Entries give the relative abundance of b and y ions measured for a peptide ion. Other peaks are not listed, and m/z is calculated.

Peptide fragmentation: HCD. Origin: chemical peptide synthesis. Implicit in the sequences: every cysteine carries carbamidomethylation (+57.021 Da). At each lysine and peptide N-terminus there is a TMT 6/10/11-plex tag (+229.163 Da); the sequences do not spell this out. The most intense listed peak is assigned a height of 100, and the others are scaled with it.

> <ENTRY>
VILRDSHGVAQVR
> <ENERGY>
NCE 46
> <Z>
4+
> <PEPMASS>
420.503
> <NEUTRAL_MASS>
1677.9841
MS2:
175.119 / 75 <y1>
274.187 / 25 <y2>
329.239 / 63 <b1>
350.880 / 9 <b7+++>
356.258 / 20 <b4++>
369.887 / 2 <b8+++>
402.246 / 27 <y3>
413.771 / 94 <b5++>
442.323 / 51 <b2>
457.287 / 67 <b6++>
473.283 / 100 <y4>
525.817 / 13 <b7++>
554.327 / 15 <b8++>
555.407 / 17 <b3>
572.352 / 11 <y5>
629.373 / 22 <y6>
826.535 / 1 <b5>
913.567 / 1 <b6>
$$$$

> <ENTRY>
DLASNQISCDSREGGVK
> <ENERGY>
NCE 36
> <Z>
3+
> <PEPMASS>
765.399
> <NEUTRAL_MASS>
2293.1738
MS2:
266.686 / 2 <y3++>
345.197 / 23 <b1>
376.276 / 24 <y1>
437.769 / 2 <y6++>
458.281 / 14 <b2>
475.344 / 3 <y2>
481.285 / 100 <y7++>
529.318 / 18 <b3>
532.366 / 5 <y3>
538.799 / 3 <y8++>
589.387 / 16 <y4>
616.350 / 7 <b4>
618.814 / 1 <y9++>
662.330 / 7 <y10++>
718.430 / 12 <y5>
718.872 / 5 <y11++>
730.393 / 12 <b5>
782.901 / 4 <y12++>
788.883 / 4 <b12++>
839.923 / 6 <y13++>
858.452 / 23 <b6>
883.439 / 15 <y14++>
910.426 / 4 <b15++>
918.957 / 16 <y15++>
959.960 / 4 <b16++>
961.563 / 6 <y7>
971.536 / 13 <b7>
975.499 / 24 <y16++>
1058.568 / 6 <b8>
1218.599 / 2 <b9>
1236.620 / 2 <y9>
1323.652 / 6 <y10>
1333.625 / 23 <b10>
1436.736 / 3 <y11>
$$$$

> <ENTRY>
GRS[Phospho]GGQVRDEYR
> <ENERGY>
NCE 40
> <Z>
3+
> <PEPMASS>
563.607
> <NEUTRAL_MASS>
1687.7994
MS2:
175.119 / 56 <y1>
222.150 / 10 <b2++>
287.192 / 6 <b1>
305.649 / 3 <b3++>
338.182 / 100 <y2>
419.214 / 6 <y6++>
443.293 / 6 <b2>
467.225 / 34 <y3>
511.754 / 4 <y8++>
540.265 / 18 <y9++>
582.252 / 15 <y4>
611.798 / 6 <b9++>
676.320 / 3 <b10++>
$$$$

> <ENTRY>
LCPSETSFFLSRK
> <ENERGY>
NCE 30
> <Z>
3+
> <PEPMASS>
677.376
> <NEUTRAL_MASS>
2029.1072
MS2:
343.254 / 48 <b1>
366.750 / 3 <y4++>
376.276 / 27 <y1>
503.285 / 42 <b2>
513.819 / 4 <y6++>
557.335 / 9 <y7++>
607.858 / 47 <y8++>
619.409 / 3 <y3>
672.380 / 21 <y9++>
687.370 / 4 <b4>
715.896 / 5 <y10++>
732.493 / 3 <y4>
764.422 / 85 <y11++>
816.412 / 26 <b5>
827.927 / 12 <b12++>
844.437 / 100 <y12++>
879.561 / 3 <y5>
917.460 / 6 <b6>
1004.492 / 16 <b7>
1113.662 / 6 <y7>
1151.560 / 14 <b8>
1214.709 / 5 <y8>
1298.629 / 10 <b9>
1527.837 / 8 <y11>
$$$$

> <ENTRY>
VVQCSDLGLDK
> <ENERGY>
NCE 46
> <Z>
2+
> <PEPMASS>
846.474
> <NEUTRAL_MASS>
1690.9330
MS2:
329.239 / 100 <b1>
376.276 / 46 <y1>
428.307 / 36 <b2>
491.303 / 10 <y2>
556.366 / 17 <b3>
604.387 / 3 <y3>
661.408 / 8 <y4>
716.396 / 4 <b4>
774.492 / 6 <y5>
803.428 / 2 <b5>
918.455 / 16 <b6>
1031.539 / 1 <b7>
1088.561 / 2 <b8>
$$$$

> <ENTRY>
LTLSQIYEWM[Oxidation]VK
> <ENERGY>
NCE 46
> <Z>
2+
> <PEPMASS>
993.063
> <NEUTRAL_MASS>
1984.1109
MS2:
343.254 / 94 <b1>
376.276 / 59 <y1>
444.302 / 100 <b2>
475.344 / 28 <y2>
557.386 / 55 <b3>
644.418 / 56 <b4>
772.477 / 79 <b5>
885.561 / 28 <b6>
1048.624 / 11 <b7>
1177.667 / 8 <b8>
$$$$

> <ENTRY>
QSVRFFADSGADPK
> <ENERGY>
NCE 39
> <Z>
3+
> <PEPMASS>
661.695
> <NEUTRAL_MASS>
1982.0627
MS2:
120.081 / 16 <Imm-F>
237.168 / 4 <y2++>
350.719 / 8 <b4++>
358.229 / 5 <b1>
376.276 / 13 <y1>
424.253 / 1 <b5++>
445.261 / 4 <b2>
473.328 / 100 <y2>
497.787 / 2 <b6++>
533.306 / 3 <b7++>
544.329 / 3 <b3>
588.355 / 3 <y3>
590.819 / 36 <b8++>
634.335 / 2 <b9++>
659.393 / 1 <y4>
662.846 / 5 <b10++>
698.365 / 3 <b11++>
716.414 / 2 <y5>
720.378 / 3 <y11++>
755.878 / 32 <b12++>
803.446 / 5 <y6>
813.428 / 2 <y13++>
918.473 / 1 <y7>
1180.631 / 2 <b8>
1510.749 / 3 <b12>
$$$$

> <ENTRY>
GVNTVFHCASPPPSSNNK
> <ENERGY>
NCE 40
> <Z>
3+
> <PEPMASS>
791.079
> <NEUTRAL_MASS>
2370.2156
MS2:
287.192 / 11 <b1>
376.276 / 44 <y1>
386.260 / 14 <b2>
438.243 / 13 <y6++>
486.769 / 46 <y7++>
490.319 / 16 <y2>
492.777 / 15 <b7++>
500.303 / 29 <b3>
535.296 / 7 <y8++>
572.792 / 11 <b8++>
601.351 / 90 <b4>
604.362 / 10 <y3>
691.394 / 21 <y4>
700.419 / 99 <b5>
778.426 / 24 <y5>
847.488 / 100 <b6>
875.478 / 58 <y6>
972.531 / 51 <y7>
984.546 / 11 <b7>
1069.584 / 21 <y8>
1144.577 / 5 <b8>
1156.616 / 5 <y9>
$$$$

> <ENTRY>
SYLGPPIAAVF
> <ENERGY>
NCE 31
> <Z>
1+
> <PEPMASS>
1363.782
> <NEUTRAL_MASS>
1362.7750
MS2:
317.202 / 15 <b1>
480.266 / 49 <b2>
593.350 / 69 <b3>
617.366 / 2 <y6>
650.371 / 100 <b4>
714.419 / 49 <y7>
747.424 / 27 <b5>
771.440 / 3 <y8>
844.477 / 7 <b6>
884.524 / 1 <y9>
957.561 / 53 <b7>
1028.598 / 65 <b8>
1047.587 / 1 <y10>
1099.635 / 59 <b9>
1198.703 / 34 <b10>
$$$$

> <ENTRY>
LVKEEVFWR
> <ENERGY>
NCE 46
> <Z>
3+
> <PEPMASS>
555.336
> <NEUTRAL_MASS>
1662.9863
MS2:
175.119 / 74 <y1>
343.254 / 44 <b1>
361.198 / 16 <y2>
400.294 / 13 <b3++>
442.323 / 25 <b2>
464.815 / 38 <b4++>
508.267 / 12 <y3>
529.337 / 100 <b5++>
578.871 / 15 <b6++>
607.335 / 26 <y4>
611.843 / 3 <y7++>
652.405 / 4 <b7++>
661.377 / 6 <y8++>
736.378 / 19 <y5>
865.420 / 10 <y6>
1057.666 / 5 <b5>
1222.678 / 2 <y7>
$$$$